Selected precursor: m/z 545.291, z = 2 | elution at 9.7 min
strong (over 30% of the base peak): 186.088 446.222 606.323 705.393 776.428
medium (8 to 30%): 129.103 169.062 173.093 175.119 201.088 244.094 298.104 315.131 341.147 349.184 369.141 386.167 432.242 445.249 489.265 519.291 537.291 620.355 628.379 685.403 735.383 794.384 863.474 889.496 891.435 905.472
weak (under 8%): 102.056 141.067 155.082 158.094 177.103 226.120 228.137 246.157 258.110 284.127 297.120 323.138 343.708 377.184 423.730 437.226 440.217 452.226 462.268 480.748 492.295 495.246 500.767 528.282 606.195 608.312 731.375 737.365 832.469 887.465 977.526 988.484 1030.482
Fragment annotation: 175.119: y1+ +R; 628.379: y5+; 685.403: y6+ +G; 832.469: y7+ +F; 889.496: y8+ +G; 445.249: y8++; 201.088: b2+ +AE; 258.110: b3+ +G; 158.094: y1-NH3+; 500.767: y9-H2O++; 173.093: a2+; 102.056: imm. E
Shortlist: {"AEGFGPEVKR": 0.90}
Modifications: none
Elemental formula: C48H76N14O15
Monoisotopic mass: 1088.5615 Da
Intensity explained: 14%
Bonds covered: 5 of 9
From protein: Glutamyl-tRNA(Gln) amidotransferase subunit A (gatA, A0A8S0Y3T6)
Organism: Acididesulfobacillus acetoxydans
Observed mass: 1088.567 Da
Further peaks fit a co-eluting peptide: LNKDQFVAR (2+), giving 228.137: b2+; 246.157: y2+; 492.295: y4+; 620.355: y5+; 735.383: y6+; 863.474: y7+; 977.526: y8+

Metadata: Material from Acididesulfobacillus acetoxydans was analysed. The sample: strain: DSM 29876; material: cells; medium: anoxic basal medium with glycerol and yeast extract; time: mid-exponential phase; treatment: nitrate as electron acceptor (20 mM nitrate). Proteolytic enzyme: trypsin. Mass spectrometer: Orbitrap Exploris 480. Fragmentation method: HCD.